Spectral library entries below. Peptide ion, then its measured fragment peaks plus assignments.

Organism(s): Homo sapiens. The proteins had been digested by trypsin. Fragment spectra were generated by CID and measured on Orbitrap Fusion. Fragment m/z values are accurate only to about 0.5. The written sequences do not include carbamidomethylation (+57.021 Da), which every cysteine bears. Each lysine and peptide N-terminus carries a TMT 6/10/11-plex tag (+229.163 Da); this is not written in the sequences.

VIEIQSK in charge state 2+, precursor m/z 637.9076
peak(1120.4, 9)
peak(1119.4, 7)
peak(1118.4, 7)
peak(1117.4, 12)
peak(982.2, 7)
peak(981.1, 12)
peak(974.3, 18)
peak(946.6, 30) y_6
peak(869.0, 8)
peak(852.2, 8)
peak(833.5, 16) y_5
peak(812.5, 9) b_5
peak(797.6, 8)
peak(741.4, 9)
peak(740.6, 8)
peak(736.3, 100)
peak(732.1, 48)
peak(727.4, 12)
peak(714.2, 17)
peak(704.4, 16) y_4
peak(688.4, 7)
peak(684.4, 9) b_4
peak(676.6, 57)
peak(673.4, 15)
peak(653.0, 6)
peak(629.2, 39) precursor-H2O++
peak(627.7, 13)
peak(626.4, 18)
peak(623.9, 7)
peak(623.0, 7)
peak(621.8, 11)
peak(620.2, 46)
peak(618.0, 9)
peak(616.6, 26)
peak(615.2, 13)
peak(611.5, 37)
peak(607.3, 8)
peak(606.0, 45)
peak(603.4, 9)
peak(601.9, 12)
peak(594.3, 5)
peak(593.4, 6)
peak(592.4, 14)
peak(591.3, 17) y_3
peak(574.0, 15)
peak(571.7, 38)
peak(564.2, 6)
peak(561.3, 9)
peak(560.3, 25)
peak(556.0, 24)
peak(544.4, 7)
peak(543.3, 8) a_3
peak(536.3, 10)
peak(505.4, 6)
peak(491.7, 15)
peak(463.3, 11) y_2
peak(442.3, 10) b_2
peak(431.3, 14)
peak(376.3, 13) y_1
peak(329.2, 14) b_1
peak(303.1, 7)
peak(302.1, 7)
peak(301.2, 6) a_1
peak(230.2, 12)
Estimated confidence: 99%

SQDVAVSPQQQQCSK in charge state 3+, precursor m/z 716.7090
peak(1275.3, 2)
peak(1274.3, 2)
peak(1269.4, 3)
peak(1233.3, 2)
peak(1232.3, 4)
peak(1141.2, 3)
peak(1007.1, 3)
peak(917.3, 11)
peak(916.3, 43) y_14++ or b_7
peak(915.1, 2)
peak(898.0, 4)
peak(879.3, 7) y_5
peak(843.9, 5)
peak(843.2, 8) b_13++ or y_13-H2O++
peak(830.5, 9)
peak(829.3, 46) b_6
peak(763.4, 16) b_12++
peak(751.3, 13) y_4
peak(745.6, 7)
peak(734.4, 4)
peak(730.2, 9) b_5
peak(707.8, 12)
peak(704.9, 16)
peak(702.4, 3)
peak(701.4, 3)
peak(699.0, 44) b_11++
peak(697.2, 7)
peak(695.0, 12)
peak(693.7, 5)
peak(692.5, 3)
peak(690.4, 4)
peak(689.6, 7)
peak(686.8, 3)
peak(685.6, 4)
peak(684.7, 10)
peak(681.9, 3)
peak(680.6, 8)
peak(675.9, 4)
peak(670.4, 3)
peak(661.6, 3)
peak(660.4, 60) y_9++
peak(659.2, 8) b_4
peak(651.9, 7)
peak(642.7, 2)
peak(636.5, 2)
peak(635.4, 7) b_10++
peak(624.4, 6) y_3 isotope
peak(623.3, 20) y_3
peak(616.9, 100) y_8++
peak(610.4, 3)
peak(608.5, 15)
peak(600.0, 3)
peak(579.4, 2)
peak(569.1, 8)
peak(560.2, 3) b_3
peak(504.3, 5)
peak(495.7, 2)
peak(482.2, 2)
peak(463.2, 12) y_2
peak(459.0, 6)
peak(440.2, 2)
peak(431.8, 3)
peak(415.2, 2)
peak(376.3, 9) y_1 or y_4++
Estimated confidence: 99%